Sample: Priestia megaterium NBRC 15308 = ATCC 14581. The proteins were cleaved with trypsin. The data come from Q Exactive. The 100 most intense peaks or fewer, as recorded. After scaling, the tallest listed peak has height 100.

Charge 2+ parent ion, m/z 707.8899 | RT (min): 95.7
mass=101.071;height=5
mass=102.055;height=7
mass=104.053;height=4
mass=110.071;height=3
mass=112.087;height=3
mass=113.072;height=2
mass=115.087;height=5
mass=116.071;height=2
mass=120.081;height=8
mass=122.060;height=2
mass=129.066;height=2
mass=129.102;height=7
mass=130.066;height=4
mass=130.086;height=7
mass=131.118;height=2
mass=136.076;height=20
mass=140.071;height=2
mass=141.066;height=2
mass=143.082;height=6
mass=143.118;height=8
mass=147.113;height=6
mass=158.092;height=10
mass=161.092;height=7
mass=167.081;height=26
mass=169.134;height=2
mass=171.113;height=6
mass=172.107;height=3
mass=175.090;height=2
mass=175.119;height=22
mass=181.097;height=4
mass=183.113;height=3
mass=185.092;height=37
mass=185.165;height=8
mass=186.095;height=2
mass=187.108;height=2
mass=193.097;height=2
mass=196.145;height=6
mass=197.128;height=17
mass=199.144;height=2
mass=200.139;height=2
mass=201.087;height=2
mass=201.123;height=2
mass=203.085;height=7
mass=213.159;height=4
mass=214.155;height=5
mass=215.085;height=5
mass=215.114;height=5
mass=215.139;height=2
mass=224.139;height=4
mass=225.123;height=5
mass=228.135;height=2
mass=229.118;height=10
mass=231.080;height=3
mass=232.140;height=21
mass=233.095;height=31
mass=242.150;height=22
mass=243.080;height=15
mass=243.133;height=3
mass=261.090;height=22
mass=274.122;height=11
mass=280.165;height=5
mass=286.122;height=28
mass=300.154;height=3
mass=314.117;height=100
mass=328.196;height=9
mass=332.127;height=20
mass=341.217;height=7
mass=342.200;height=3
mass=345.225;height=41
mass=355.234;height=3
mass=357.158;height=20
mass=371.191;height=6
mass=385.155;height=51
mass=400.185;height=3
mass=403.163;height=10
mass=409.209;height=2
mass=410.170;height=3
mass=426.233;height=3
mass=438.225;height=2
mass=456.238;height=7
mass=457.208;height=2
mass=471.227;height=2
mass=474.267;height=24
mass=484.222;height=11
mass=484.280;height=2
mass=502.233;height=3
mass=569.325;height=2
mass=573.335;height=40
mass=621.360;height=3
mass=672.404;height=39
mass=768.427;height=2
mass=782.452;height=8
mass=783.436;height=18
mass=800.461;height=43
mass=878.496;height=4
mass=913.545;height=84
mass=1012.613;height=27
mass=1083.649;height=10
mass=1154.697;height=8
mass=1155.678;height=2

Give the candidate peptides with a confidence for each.
EMAAVLQVVELGR
Confidence: very high
Other candidates: none

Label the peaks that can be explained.
175.119: y1 +R, 232.140: y2 +G, 345.225: y3 +L, 474.267: y4 +E, 573.335: y5 +V, 672.404: y6 +V, 800.461: y7 +Q, 913.545: y8 +L, 1012.613: y9 +V, 1083.649: y10 +A, 1154.697: y11 +A, 261.090: b2 +EM, 332.127: b3 +A, 403.163: b4 +A, 502.233: b5 +V, 158.092: y1-NH3, 215.114: y2-NH3, 328.196: y3-NH3, 782.452: y7-H2O, 783.436: y7-NH3, 243.080: b2-H2O, 314.117: b3-H2O, 385.155: b4-H2O, 484.222: b5-H2O, 102.055: a1, 233.095: a2, 115.087: internal AA-CO, 143.082: internal AA, 143.118: internal AV-CO, 171.113: internal AV, 175.090: internal MA-CO, 185.165: internal VL-CO, 199.144: internal VV, 200.139: internal QV-CO, 201.123: internal VE-CO, 203.085: internal MA, 213.159: internal VL, 214.155: internal LQ-CO, 215.139: internal EL-CO, 225.123: internal EL-H2O, 228.135: internal QV, 229.118: internal VE, 242.150: internal LQ, 243.133: internal EL, 274.122: internal MAA, 300.154: internal ELG, 341.217: internal VLQ, 342.200: internal VEL, 355.234: internal AAVL, 101.071: Q immonium, 104.053: M immonium, 112.087: R-NH3 immonium

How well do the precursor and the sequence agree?
The error is +0.2 ppm, given a calculated m/z of 707.8898.

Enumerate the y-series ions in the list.
y1, y2, y3, y4, y5, y6, y7, y8, y9, y10 and y11.